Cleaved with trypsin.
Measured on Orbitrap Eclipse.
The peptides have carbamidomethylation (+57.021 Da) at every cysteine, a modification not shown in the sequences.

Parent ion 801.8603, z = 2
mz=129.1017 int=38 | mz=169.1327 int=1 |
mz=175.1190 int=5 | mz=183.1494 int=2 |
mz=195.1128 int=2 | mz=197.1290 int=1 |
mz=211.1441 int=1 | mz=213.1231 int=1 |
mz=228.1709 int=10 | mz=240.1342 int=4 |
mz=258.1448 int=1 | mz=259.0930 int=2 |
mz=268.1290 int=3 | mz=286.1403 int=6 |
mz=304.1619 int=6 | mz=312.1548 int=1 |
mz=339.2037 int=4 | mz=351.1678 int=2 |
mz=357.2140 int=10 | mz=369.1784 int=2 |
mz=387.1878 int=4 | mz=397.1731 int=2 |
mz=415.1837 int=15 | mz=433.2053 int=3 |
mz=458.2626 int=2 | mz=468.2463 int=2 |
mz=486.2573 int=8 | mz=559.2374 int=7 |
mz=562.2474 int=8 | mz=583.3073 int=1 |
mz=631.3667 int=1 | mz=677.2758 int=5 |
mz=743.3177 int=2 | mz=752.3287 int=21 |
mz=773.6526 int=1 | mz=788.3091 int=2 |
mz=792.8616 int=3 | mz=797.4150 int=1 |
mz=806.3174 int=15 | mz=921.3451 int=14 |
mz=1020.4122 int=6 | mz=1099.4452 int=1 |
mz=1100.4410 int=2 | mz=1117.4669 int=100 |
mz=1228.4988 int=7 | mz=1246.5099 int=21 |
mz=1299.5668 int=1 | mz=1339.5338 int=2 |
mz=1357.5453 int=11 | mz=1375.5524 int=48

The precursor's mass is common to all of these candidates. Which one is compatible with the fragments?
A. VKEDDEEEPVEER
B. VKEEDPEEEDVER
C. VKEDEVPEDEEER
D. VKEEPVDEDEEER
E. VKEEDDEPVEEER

Answer: D

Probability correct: 0.99
Interpreted peaks:
169.1327,int. PV-CO
175.1190,y1+
197.1290,int. PV
211.1441,b2-NH3+
228.1709,b2+
240.1342,int. KE-H2O
258.1448,int. KE
259.0930,int. EE
304.1619,y2+
312.1548,int. PVD
339.2037,b3-H2O+
357.2140,b3+
369.1784,int. KEE-H2O
387.1878,int. KEE
433.2053,y3+
458.2626,a4+
468.2463,b4-H2O+
486.2573,b4+
559.2374,y9++
562.2474,y4+
583.3073,b5+
677.2758,y5+
743.3177,y12-H2O++
752.3287,y12++
788.3091,y6-H2O+
792.8616,precursor-H2O++
806.3174,y6+
921.3451,y7+
1020.4122,y8+
1100.4410,y9-NH3+
1117.4669,y9+
1228.4988,y10-H2O+
1246.5099,y10+
1299.5668,b11+
1357.5453,y11-H2O+
1375.5524,y11+